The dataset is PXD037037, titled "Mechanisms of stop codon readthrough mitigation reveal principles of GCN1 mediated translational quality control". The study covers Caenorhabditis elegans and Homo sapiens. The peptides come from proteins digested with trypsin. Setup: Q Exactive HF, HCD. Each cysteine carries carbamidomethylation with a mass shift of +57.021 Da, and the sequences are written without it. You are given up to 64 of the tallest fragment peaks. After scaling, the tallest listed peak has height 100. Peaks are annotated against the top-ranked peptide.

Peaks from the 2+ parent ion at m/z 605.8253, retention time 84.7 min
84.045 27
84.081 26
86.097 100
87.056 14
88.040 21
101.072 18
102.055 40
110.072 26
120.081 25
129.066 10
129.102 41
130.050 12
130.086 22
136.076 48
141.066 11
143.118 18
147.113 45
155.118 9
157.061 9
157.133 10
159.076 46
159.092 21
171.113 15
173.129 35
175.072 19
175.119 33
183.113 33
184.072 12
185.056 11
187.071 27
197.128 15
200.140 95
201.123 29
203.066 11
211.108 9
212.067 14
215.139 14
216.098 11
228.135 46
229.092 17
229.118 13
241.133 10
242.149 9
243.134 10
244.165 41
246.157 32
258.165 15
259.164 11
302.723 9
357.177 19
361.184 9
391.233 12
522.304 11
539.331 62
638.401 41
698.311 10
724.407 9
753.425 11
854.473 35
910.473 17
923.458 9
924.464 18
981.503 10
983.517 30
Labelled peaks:
imm(L/I): 86.10
a2: 200.14
y5: 539.33
b2: 228.14
y6: 638.40
imm(E): 102.06
y8: 854.47
y1: 175.12
y9: 983.52
imm(E-H2O): 84.05
imm(D): 88.04
b3: 357.18
a1: 87.06
y7: 753.43
y5-NH3: 522.30
b2-NH3: 211.11
What it could be:
1. NLETDVPPGIR [0.99]
Formula: C52H87N15O18; Precursor mass error: +0.6 ppm; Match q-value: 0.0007; Protein: Striatin N-terminal domain-containing protein (cash-1, A0A486WY88); Neutral mass: 1209.636 Da; Residues whose order the peaks leave open: N1-L2, P7-I10